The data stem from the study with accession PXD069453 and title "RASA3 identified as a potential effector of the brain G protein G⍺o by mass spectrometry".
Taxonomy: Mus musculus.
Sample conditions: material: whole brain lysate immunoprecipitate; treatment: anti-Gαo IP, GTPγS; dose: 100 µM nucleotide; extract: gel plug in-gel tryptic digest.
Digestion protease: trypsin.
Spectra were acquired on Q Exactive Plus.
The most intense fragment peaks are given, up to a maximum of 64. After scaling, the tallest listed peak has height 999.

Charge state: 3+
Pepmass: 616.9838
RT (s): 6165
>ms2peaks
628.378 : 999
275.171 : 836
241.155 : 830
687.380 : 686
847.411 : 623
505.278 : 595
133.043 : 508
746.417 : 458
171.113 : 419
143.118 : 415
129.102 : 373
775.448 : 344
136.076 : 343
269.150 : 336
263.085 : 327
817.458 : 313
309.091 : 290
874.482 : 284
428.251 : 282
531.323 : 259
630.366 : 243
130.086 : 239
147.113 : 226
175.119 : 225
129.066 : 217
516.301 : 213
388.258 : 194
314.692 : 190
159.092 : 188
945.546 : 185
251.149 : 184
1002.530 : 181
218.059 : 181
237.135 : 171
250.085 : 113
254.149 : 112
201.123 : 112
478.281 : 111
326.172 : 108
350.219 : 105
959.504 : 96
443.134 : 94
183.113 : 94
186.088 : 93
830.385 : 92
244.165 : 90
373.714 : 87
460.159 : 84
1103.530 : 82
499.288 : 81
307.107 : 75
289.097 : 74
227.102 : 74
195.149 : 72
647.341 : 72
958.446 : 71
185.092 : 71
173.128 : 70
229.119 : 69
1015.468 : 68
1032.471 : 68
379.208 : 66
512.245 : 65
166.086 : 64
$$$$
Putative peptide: [+26.0157]-EIVHIQAGQC[+57.0215]GNQIGAK - toss-up, 45%; alternatively [+26.0157]-EIVHLQAGQC[+57.0215]GNQIGAK - toss-up, 45%
Leucine and isoleucine cannot be told apart here.
Neutral mass: 1847.930 Da
Identified fragments, taking the likeliest candidate: 129.066 is internal AG | 129.102 is y1-H2O+ | 130.086 is y1-NH3+ | 133.043 is imm(C(cam)) | 143.118 is internal IG-CO | 147.113 is y1+ | 171.113 is internal IG | 186.088 is internal GQ | 201.123 is y2-NH3+ | 218.059 is internal C[+57.0215]G | 237.135 is internal VH | 241.155 is a2+ | 251.149 is internal HI | 269.150 is b2+ | 275.171 is y3+ | 289.097 is internal QC[+57.0215] | 350.219 is internal IVH | 373.714 is b6++ | 379.208 is internal HIQ | 388.258 is y4+ | 460.159 is internal QC[+57.0215]GN | 478.281 is internal VHIQ | 499.288 is y5-NH3+ | 505.278 is b4+ | 630.366 is y6+ | 687.380 is y7+ | 746.417 is b6+ | 817.458 is b7+ | 830.385 is y8-NH3+ | 847.411 is y8+ | 874.482 is b8+ | 958.446 is y9-NH3+ | 1002.530 is b9+ | 1015.468 is y10-NH3+ | 1103.530 is y11+